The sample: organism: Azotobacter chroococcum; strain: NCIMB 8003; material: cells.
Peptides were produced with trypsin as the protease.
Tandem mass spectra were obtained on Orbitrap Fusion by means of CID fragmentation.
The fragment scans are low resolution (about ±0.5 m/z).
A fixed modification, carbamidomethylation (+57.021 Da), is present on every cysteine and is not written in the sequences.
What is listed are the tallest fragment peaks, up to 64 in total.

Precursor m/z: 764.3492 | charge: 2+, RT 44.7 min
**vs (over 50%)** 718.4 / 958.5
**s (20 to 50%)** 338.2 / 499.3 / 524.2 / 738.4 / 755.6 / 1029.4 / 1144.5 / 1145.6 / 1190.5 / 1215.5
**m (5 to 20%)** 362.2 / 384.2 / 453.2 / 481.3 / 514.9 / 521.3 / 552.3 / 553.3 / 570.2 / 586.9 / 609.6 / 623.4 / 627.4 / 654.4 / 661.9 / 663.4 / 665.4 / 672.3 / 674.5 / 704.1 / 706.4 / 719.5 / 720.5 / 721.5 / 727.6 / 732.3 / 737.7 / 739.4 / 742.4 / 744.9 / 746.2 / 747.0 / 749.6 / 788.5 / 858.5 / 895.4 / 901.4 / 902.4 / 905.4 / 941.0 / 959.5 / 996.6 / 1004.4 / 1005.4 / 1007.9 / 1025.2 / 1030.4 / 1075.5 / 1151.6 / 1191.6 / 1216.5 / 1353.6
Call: SPQADAGYDVADYR 99%
Modified residues: none
Elemental formula: C65H94N18O25
Monoisotopic mass: 1526.6638 Da
Error: +13.1 ppm
Share of listed intensity explained: 62%
Backbone bonds with an ion: 12 of 13
Assignments: y2 (338.2); b4 (384.2); y3 (453.2); b5-18 (481.3); b5 (499.3); y4 (524.2); b6-18 (552.3); b6 (570.2); y5 (623.4); b7 (627.4); y12-18^2+ (663.4); y12^2+ (672.3); y6 (738.4); y6 isotope (739.4); prec-18^2+ (755.6); y7 (901.4); y7 isotope (902.4); b9 (905.4); y8 (958.5); y8 isotope (959.5); b10 (1004.4); b10 isotope (1005.4); y9 (1029.4); y9 isotope (1030.4); b11 (1075.5); y10 (1144.5); y10 isotope (1145.6); b12 (1190.5); b12 isotope (1191.6); y11 (1215.5); y11 isotope (1216.5); b13 (1353.6)